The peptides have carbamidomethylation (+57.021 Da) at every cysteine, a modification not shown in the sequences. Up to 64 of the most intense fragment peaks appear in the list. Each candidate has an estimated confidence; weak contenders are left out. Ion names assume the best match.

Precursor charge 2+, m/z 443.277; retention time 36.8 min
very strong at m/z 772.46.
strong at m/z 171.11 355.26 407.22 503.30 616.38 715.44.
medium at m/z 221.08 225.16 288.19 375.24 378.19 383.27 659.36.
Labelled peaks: y4 = 503.30, y5 = 616.38, y6 = 715.44, y7 = 772.46, b2 = 171.11, b4 = 383.27
Top candidate: IGVLQSLR [99%]
Modifications: none; Elemental formula: C39H72N12O11; Calculated monoisotopic mass: 884.5444 Da; Backbone bonds with an ion: 4 of 7; Protein: Tryptophan 2,3-dioxygenase (Tdo2, P48776); Organism: Mus musculus; Neutral mass: 884.539 Da; Order not fixed by the main ion series: Q5-R8

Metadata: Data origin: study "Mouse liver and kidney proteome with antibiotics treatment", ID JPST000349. The biological source of the sample is Mus musculus. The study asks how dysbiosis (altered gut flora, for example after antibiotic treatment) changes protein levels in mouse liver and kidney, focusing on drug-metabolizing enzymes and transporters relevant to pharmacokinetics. Experimental condition: material: liver. Cleavage enzyme: trypsin. Measurements were performed with TripleTOF 5600 as the instrument.